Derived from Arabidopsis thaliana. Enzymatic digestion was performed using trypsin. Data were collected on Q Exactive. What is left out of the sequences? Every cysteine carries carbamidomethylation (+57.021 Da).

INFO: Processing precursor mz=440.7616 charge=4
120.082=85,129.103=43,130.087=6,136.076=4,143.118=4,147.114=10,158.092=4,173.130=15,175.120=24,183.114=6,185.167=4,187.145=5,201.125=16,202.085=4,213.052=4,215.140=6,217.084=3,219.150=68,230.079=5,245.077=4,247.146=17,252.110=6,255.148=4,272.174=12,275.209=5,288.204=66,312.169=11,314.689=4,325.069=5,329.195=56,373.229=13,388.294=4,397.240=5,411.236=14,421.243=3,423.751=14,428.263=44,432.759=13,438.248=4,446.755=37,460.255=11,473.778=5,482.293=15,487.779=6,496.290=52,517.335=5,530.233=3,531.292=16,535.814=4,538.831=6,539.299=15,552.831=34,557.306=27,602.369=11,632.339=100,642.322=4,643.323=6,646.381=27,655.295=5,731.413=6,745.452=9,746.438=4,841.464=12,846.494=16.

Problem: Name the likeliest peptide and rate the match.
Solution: KKQEGLHAVIVEVGPR
Confidence: 0.99
Alternative assignments: none

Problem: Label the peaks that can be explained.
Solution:
b2²⁺	129.103
y1-NH3	158.092
y1	175.120
y2-NH3	255.148
y2	272.174
y3-NH3	312.169
y3	329.195
y11³⁺	397.240
b7²⁺	411.236
y4	428.263
b8-NH3²⁺	438.248
b8²⁺	446.755
b9-NH3²⁺	487.779
b9²⁺	496.290
y5-H2O	539.299
b10²⁺	552.831
y5	557.306
b11²⁺	602.369

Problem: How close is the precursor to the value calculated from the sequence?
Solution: m/z (calc) = 440.7599; error = +3.9 ppm.